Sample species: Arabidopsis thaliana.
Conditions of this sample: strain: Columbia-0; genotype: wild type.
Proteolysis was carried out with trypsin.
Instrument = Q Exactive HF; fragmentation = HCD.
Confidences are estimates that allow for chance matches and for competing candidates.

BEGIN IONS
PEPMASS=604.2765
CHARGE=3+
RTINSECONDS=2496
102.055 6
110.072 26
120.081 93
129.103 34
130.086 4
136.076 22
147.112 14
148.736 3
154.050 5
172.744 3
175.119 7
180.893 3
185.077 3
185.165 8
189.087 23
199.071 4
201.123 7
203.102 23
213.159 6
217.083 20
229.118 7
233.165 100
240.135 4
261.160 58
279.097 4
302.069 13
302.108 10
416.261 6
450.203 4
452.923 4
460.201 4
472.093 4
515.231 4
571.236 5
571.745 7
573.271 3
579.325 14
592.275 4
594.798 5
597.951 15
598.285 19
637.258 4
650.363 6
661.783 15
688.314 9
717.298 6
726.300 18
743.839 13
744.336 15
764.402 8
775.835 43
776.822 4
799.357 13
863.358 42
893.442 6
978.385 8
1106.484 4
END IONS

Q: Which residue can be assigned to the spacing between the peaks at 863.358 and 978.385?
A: Gap 115.027: aspartate (D), residue mass 115.027.

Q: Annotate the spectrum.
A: 147.112 -> y1; 637.258 -> y5; 863.358 -> y7; 978.385 -> y8; 1106.484 -> y9; 661.783 -> y11++; 726.300 -> y12++; 775.835 -> y13++; 261.160 -> b2; 129.103 -> y1-H2O; 130.086 -> y1-NH3; 799.357 -> y7-CH4SO; 717.298 -> y12-H2O++; 743.839 -> y13-CH4SO++; 233.165 -> a2; 598.285 -> p-H2O+++; 185.165 -> internal LV-CO; 189.087 -> internal ES-CO; 199.071 -> internal ES-H2O; 201.123 -> internal VE-CO; 213.159 -> internal LV; 217.083 -> internal ES; 229.118 -> internal VE; 102.055 -> imm E; 120.081 -> imm F; 744.336 -> y13-CH4SO++ 13C

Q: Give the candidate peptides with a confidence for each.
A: FLVESEKDPENM(ox)NDK, probability 99%

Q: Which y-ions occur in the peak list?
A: y1, y5, y7, y8, y9, y11, y12 and y13.